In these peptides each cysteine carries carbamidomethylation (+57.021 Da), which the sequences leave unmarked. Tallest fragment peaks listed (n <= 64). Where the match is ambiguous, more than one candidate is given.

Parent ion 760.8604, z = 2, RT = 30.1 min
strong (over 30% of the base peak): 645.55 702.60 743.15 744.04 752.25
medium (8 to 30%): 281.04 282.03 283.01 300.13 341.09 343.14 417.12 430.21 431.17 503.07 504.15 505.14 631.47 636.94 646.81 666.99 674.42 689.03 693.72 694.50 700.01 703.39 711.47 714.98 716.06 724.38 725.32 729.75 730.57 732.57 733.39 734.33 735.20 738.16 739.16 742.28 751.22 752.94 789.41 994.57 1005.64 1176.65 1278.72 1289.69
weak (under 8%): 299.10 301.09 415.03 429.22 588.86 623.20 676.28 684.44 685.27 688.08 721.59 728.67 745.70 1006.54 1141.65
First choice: NKHFFDSEGNLNV (firm)
Chemical formula: C67H97N19O22
Calculated mass: 1519.7056 Da
Cleavages seen: 10 of 12
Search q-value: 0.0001
Protein match: Amidophosphoribosyltransferase (purF, P65831)
Organism: Staphylococcus aureus
Observed mass: 1519.706 Da
Ion assignments: 588.86 b10 2+, 645.55 y6, 674.42 b5, 702.60 b12 2+, 732.57 y7, 733.39 y7 isotope, 752.25 p-H2O 2+, 789.41 b6, 994.57 y9, 1005.64 b8, 1006.54 b8 isotope, 1141.65 y10, 1176.65 b10, 1278.72 y11, 1289.69 b11

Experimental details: Organism of origin: Staphylococcus aureus. The protease here was trypsin. Acquisition details: instrument LTQ Orbitrap Elite, fragmentation CID. MS2 resolution: low (0.5 m/z tolerance).